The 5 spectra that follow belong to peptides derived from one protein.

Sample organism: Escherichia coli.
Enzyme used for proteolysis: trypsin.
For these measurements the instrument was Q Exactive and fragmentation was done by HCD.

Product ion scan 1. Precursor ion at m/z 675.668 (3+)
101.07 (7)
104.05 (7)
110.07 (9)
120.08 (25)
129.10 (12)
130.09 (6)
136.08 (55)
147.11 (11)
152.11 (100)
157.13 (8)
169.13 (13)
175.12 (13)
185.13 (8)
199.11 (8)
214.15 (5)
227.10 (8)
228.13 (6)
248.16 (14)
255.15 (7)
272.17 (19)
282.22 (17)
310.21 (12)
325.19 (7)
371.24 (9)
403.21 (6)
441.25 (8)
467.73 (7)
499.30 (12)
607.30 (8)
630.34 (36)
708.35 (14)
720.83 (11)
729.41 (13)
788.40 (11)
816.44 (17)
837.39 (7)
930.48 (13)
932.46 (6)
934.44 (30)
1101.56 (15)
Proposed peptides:
1. K[+68.0262]LMTEFNYNSVMQVPR (0.99)
Annotation: immonium Y = 136.08, y5 = 630.34, immonium F = 120.08, y2 = 272.17, a2 = 282.22, y7 = 816.44, y1 = 175.12, y8 = 930.48, a1 = 169.13, y6 = 729.41, y4 = 499.30, b2 = 310.21, y3 = 371.24, b3 = 441.25, y2-NH3 = 255.15, int QVP = 325.19, immonium Q = 101.07, immonium M = 104.05, b7 = 932.46, int QV = 228.13

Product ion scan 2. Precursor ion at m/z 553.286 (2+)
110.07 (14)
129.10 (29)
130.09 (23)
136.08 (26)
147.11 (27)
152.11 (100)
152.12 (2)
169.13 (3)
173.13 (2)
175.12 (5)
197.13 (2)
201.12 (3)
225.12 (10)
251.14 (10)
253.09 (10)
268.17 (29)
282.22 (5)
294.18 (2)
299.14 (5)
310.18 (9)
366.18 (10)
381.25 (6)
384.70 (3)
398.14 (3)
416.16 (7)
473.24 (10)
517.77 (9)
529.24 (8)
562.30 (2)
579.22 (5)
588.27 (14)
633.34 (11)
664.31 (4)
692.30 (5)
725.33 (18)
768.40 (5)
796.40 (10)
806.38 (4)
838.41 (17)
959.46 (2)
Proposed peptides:
1. AK[+68.0262]LHDYYK (0.99)
Annotation: y1-H2O = 129.10, b2 = 268.17, y1 = 147.11, immonium Y = 136.08, y1-NH3 = 130.09, y5 = 725.33, y6 = 838.41, y4 = 588.27, immonium H = 110.07, b5 = 633.34, int LHD = 366.18, y3 = 473.24, b6 = 796.40, int HD = 253.09, b2-NH3 = 251.14, y2 = 310.18, y7^2+ = 517.77, int LHDY = 529.24, int HDY = 416.16, b3 = 381.25, a6 = 768.40, int HDYY = 579.22, b7 = 959.46, int K[+68.0262]LHD = 562.30

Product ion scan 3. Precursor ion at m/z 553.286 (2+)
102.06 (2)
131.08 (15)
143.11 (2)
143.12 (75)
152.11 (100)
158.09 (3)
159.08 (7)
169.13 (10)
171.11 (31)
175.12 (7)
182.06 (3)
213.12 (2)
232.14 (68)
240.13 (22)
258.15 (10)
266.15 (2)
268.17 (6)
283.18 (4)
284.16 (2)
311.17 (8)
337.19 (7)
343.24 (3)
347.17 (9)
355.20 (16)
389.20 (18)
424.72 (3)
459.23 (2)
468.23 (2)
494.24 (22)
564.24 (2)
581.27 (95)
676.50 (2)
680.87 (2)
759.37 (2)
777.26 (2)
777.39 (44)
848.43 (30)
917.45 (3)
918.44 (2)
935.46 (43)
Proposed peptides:
1. GLSAK[+68.0262]SFDGR (0.99)
Annotation: y5 = 581.27, a2 = 143.12, y2 = 232.14, y6 = 777.39, y8 = 935.46, b2 = 171.11, y7 = 848.43, b3-H2O = 240.13, y4 = 494.24, y6^2+ = 389.20, int SAK[+68.0262] = 355.20, int SA-CO = 131.08, b3 = 258.15, y3 = 347.17, b4-H2O = 311.17, int SA = 159.08, y1 = 175.12, int SAK[+68.0262]-H2O = 337.19, int AK[+68.0262] = 268.17, y8-H2O = 917.45, y1-NH3 = 158.09, y7^2+ = 424.72, y8^2+ = 468.23, int K[+68.0262]S = 284.16, int K[+68.0262]S-H2O = 266.15, y8-H2O^2+ = 459.23, y5-NH3 = 564.24

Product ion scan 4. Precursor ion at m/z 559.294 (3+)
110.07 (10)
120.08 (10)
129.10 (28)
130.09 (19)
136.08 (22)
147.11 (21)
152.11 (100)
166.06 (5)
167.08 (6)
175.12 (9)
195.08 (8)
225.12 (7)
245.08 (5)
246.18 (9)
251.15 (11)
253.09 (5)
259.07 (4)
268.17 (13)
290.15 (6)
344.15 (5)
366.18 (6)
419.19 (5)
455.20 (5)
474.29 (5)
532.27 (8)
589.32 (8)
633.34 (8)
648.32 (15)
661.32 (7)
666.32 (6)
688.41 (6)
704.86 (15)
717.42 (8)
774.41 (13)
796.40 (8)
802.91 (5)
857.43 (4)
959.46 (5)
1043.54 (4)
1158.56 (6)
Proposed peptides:
1. AK[+68.0262]LHDYYKDEVVK (0.99)
Annotation: y1-H2O = 129.10, immonium Y = 136.08, y1 = 147.11, y1-NH3 = 130.09, y10^2+ = 648.32, y11^2+ = 704.86, b2 = 268.17, int LH = 251.15, immonium H = 110.07, y2 = 246.18, y5 = 589.32, y6 = 717.42, b5 = 633.34, b6 = 796.40, y9 = 1158.56, b10^2+ = 666.32, int LHD = 366.18, b7 = 959.46, int HD = 253.09, int DE = 245.08, y4 = 474.29, y12^2+ = 802.91, int DEV = 344.15, y8 = 1043.54

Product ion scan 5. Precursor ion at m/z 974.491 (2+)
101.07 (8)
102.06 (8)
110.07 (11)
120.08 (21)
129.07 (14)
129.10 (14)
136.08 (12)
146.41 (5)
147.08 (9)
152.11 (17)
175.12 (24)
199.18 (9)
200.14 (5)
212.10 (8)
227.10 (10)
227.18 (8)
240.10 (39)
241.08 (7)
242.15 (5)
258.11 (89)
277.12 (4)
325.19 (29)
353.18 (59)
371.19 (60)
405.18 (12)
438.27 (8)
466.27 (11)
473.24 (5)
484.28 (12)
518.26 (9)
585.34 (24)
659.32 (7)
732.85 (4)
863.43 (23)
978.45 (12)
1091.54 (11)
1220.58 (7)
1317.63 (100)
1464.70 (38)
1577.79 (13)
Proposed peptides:
1. EQIIFPEIDYDK[+68.0262]VDR (0.99)
Annotation: y10 = 1317.63, b2 = 258.11, b3 = 371.19, b3-H2O = 353.18, b2-H2O = 240.10, y11 = 1464.70, y1 = 175.12, y4 = 585.34, y6 = 863.43, immonium F = 120.08, y12 = 1577.79, b4 = 484.28, y7 = 978.45, immonium Y = 136.08, y8 = 1091.54, b4-H2O = 466.27, int PE = 227.10, int II-CO = 199.18, a1 = 102.06, int II = 227.18, immonium Q = 101.07, b2-NH3 = 241.08, y10^2+ = 659.32, y9 = 1220.58, int QI = 242.15, y11^2+ = 732.85

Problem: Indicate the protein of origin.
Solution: Large ribosomal subunit protein uL5 (rplE, P62401).

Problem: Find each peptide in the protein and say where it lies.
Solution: AKLHDYYK (2-9), AKLHDYYKDEVVK (2-14), KLMTEFNYNSVMQVPR (15-30), GLSAKSFDGR (116-125), EQIIFPEIDYDKVDR (134-148).

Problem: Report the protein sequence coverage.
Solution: The protein has 179 residues and they cover 54 of them (30%).